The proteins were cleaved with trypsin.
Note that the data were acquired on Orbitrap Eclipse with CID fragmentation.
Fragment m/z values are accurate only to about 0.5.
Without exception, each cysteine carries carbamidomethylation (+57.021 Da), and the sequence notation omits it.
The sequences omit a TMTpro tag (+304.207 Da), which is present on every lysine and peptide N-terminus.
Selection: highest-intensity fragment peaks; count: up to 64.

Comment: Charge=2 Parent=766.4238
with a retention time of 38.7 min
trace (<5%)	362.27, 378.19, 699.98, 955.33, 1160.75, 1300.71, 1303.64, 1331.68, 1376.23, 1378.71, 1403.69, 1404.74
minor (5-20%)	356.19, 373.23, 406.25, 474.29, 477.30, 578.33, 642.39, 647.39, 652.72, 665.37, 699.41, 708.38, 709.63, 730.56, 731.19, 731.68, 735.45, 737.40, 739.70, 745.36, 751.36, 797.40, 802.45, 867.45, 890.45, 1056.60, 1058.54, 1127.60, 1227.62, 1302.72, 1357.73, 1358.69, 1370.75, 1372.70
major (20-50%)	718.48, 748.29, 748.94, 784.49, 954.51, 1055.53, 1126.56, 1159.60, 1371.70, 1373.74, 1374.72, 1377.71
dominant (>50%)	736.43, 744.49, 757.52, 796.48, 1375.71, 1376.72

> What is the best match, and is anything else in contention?
TATSAPGPATPTR
Conf.: secure

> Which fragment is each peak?
y3-NH3 356.19
y3 373.23
a1 378.19
b1 406.25
y4 474.29
b2 477.30
b3 578.33
y6 642.39
b4-H2O 647.39
b4 665.37
y7 699.41
a5 708.38
b5-H2O 718.48
b5 736.43
b5 13C 737.40
precursor-H2O++ 757.52
y8 796.48
y8 13C 797.40
y9 867.45
b7 890.45
y10 954.51
y10 13C 955.33
y11 1055.53
y11 13C 1056.60
b9 1058.54
y12 1126.56
y12 13C 1127.60
b10 1159.60
b10 13C 1160.75
b12 1357.73
b12 13C 1358.69

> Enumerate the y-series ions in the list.
y3, y4, y6, y7, y8, y9, y10, y11 and y12.

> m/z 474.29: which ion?
m/z 474.29 is assigned as y4, that is, the last 4 residues (TPTR), charge 1+.

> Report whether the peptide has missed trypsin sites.
Missed sites: 0.